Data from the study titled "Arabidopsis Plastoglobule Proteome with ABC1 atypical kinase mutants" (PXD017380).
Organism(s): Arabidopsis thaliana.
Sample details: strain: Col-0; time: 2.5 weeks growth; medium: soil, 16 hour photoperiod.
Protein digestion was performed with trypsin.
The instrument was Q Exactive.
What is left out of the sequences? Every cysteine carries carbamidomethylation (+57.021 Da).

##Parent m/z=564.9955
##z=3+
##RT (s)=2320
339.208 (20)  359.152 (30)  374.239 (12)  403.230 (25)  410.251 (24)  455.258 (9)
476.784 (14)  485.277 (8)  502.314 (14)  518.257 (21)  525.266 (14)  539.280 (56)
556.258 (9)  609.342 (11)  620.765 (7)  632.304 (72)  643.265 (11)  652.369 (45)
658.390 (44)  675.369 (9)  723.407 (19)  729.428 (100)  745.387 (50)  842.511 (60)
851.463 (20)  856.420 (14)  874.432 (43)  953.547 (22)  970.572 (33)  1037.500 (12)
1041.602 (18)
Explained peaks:
y3	374.239
y5	658.390
y6	729.428
y7	842.511
y8	970.572
y9	1041.602
b5	539.280
b6	652.369
b7	723.407
b8	851.463
y4-NH3	485.277
y8-NH3	953.547
Peptide call: LEAPQLAQIAK[+27.9949]QVQK, probability 0.90
Modifications: formylation on K11
Chemical formula: C75H129N21O23
Precursor error: +4.5 ppm
Intensity explained: 52%
Cleavages seen: 7 of 14
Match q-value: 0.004
Protein: ATP synthase subunit delta, chloroplastic (ATPD, Q9SSS9)
Location: 163-177
Organism: Arabidopsis thaliana
Measured neutral mass: 1691.965 Da
Stretches of unproven order: L1-Q5, K11-Q12, V13-K15